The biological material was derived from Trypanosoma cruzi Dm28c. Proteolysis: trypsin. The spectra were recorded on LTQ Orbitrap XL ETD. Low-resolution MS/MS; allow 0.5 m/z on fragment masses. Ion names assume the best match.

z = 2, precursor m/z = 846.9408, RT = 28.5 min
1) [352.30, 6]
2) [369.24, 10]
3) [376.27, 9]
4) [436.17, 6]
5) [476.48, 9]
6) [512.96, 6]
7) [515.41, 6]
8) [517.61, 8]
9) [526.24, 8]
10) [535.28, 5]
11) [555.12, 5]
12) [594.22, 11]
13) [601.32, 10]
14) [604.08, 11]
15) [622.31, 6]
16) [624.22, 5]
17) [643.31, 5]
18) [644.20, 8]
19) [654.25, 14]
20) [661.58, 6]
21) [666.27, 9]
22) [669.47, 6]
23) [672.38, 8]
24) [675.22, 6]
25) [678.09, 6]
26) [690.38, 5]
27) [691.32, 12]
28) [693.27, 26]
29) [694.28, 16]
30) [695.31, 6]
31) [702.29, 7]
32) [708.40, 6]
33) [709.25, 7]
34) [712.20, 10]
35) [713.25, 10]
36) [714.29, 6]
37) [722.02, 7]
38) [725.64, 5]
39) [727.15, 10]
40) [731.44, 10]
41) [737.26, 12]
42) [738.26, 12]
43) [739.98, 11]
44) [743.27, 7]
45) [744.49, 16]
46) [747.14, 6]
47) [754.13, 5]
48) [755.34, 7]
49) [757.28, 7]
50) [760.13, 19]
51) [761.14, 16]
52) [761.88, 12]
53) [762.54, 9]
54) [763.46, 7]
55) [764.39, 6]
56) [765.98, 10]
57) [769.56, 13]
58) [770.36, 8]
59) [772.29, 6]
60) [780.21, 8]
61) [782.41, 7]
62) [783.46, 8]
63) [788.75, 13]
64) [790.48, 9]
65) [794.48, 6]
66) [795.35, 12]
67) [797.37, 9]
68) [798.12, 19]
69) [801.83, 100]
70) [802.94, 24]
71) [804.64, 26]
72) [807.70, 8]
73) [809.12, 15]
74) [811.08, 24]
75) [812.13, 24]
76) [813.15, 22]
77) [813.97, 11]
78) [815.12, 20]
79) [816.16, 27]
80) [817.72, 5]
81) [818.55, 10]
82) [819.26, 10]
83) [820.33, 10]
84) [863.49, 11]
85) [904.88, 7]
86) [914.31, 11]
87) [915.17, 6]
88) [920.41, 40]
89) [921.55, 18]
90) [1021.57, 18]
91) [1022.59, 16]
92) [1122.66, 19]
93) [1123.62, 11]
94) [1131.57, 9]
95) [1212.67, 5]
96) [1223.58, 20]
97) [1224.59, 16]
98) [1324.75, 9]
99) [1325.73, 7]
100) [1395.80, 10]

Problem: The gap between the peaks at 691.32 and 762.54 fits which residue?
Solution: The gap is 71.22, which matches alanine (A), residue mass 71.04.

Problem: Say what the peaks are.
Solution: 369.24 is b4, 476.48 is y4, 654.25 is b7-H2O, 672.38 is b7, 691.32 is y6, 744.49 is y7-H2O, 755.34 is b8-H2O, 762.54 is y7, 797.37 is y16^2, 863.49 is y8, 920.41 is y9, 921.55 is y9 13C, 1021.57 is y10, 1122.66 is y11, 1123.62 is y11 13C, 1223.58 is y12, 1224.59 is y12 13C, 1324.75 is y13, 1325.73 is y13 13C, 1395.80 is y14

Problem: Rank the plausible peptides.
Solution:
  VPTATTTTGTAQSSTIR | 0.99